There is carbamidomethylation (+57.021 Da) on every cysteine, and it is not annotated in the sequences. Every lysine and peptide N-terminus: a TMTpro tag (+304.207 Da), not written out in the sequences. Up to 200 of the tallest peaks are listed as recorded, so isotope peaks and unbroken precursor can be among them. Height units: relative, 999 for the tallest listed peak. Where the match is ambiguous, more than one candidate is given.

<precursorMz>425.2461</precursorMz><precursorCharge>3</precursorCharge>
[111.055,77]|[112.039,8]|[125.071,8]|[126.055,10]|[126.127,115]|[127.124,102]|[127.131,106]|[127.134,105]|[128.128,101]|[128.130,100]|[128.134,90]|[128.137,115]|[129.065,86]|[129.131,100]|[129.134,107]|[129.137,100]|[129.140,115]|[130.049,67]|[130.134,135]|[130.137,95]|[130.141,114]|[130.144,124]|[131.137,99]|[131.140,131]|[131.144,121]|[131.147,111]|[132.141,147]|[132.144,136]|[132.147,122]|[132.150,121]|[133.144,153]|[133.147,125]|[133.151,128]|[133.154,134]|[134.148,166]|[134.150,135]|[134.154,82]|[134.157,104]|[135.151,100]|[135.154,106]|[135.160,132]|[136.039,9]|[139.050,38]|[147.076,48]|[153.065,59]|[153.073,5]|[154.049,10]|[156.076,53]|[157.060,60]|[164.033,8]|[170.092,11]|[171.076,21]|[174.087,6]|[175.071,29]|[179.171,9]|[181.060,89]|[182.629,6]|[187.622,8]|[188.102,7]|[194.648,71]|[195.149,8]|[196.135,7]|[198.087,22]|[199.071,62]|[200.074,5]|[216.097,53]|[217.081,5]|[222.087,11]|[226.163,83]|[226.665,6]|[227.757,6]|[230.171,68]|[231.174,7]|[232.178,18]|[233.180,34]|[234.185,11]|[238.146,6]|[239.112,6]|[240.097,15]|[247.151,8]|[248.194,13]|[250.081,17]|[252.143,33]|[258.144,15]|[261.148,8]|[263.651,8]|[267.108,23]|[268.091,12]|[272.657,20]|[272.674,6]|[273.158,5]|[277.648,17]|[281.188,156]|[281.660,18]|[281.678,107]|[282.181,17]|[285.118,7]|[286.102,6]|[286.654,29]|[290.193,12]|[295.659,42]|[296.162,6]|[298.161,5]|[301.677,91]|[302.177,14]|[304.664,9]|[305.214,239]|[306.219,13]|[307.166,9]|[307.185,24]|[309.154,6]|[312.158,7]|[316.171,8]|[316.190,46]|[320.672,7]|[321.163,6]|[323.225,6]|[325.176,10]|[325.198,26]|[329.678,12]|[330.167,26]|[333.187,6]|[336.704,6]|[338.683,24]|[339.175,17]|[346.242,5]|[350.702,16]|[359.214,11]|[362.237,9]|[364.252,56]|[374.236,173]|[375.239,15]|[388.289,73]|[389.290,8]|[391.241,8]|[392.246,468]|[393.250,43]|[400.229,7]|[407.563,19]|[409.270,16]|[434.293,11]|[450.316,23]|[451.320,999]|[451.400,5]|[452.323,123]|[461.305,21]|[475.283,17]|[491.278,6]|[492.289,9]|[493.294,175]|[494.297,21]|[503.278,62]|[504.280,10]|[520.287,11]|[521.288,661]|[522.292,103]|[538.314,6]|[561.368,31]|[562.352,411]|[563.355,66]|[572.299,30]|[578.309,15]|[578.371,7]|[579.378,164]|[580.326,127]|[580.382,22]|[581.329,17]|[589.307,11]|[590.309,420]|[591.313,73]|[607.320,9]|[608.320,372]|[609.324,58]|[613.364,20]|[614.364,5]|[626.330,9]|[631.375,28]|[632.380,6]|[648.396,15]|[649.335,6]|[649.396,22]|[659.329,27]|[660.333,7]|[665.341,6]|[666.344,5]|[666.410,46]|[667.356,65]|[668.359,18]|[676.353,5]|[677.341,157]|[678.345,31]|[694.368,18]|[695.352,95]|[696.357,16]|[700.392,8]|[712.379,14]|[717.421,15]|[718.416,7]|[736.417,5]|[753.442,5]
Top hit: STDSGAK (95%)
Theoretical neutral mass: 1272.7171 Da
Mass error: -0.5 ppm
Share of listed intensity explained: 73%
Cleavages seen: 5 of 6
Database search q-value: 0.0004
Protein: Zinc finger ZZ-type and EF-hand domain-containing protein 1 (ZZEF1, O43149)
Precursor neutral mass: 1272.716 Da
Peaks accounted for: reporter at 126.127 | reporter at 127.124 | reporter at 127.131 | reporter at 127.134 | reporter at 128.128 | reporter at 128.130 | reporter at 128.134 | reporter at 128.137 | internal GA at 129.065 | reporter at 129.131 | reporter at 129.134 | reporter at 129.137 | reporter at 129.140 | reporter at 130.134 | reporter at 130.137 | reporter at 130.141 | reporter at 130.144 | reporter at 131.137 | reporter at 131.140 | reporter at 131.144 | reporter at 131.147 | reporter at 132.141 | reporter at 132.144 | reporter at 132.147 | reporter at 132.150 | reporter at 133.144 | reporter at 133.147 | reporter at 133.151 | reporter at 133.154 | reporter at 134.148 | reporter at 134.150 | reporter at 134.154 | reporter at 134.157 | reporter at 135.151 | reporter at 135.154 | reporter at 135.160 | internal SGA-18 at 198.087 | internal TD-18 at 199.071 | internal TD-18+i at 200.074 | internal SGA at 216.097 | internal TD at 217.081 | y1^2 at 226.163 | y1^2+i at 226.665 | y3-17^2 at 281.678 | y3-17^2+i at 282.181 | y3^2 at 290.193 | cleaved tag at 305.214 | cleaved tag+i at 306.219 | y4-17^2 at 325.198 | a1 at 364.252 | b1 at 392.246 | b1+i at 393.250 | y1-17 at 434.293 | y1 at 451.320 | y1+i at 452.323 | b2-18 at 475.283 | b2 at 493.294 | b2+i at 494.297 | y3-18 at 561.368 | y3-17 at 562.352 | y3-17+i at 563.355 | y3 at 579.378 | a3 at 580.326 | y3+i at 580.382 | a3+i at 581.329 | b3-18 at 590.309 | b3-18+i at 591.313 | b3 at 608.320 | b3+i at 609.324 | y4-18 at 648.396 | y4 at 666.410 | a4 at 667.356 | a4+i at 668.359 | b4-18 at 677.341 | b4-18+i at 678.345 | b4 at 695.352 | b4+i at 696.357

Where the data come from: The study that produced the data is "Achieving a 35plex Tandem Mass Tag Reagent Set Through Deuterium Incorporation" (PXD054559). The sample comes from Homo sapiens. Sample details: material: cells. Cleavage enzyme: trypsin. The method of fragmentation was HCD.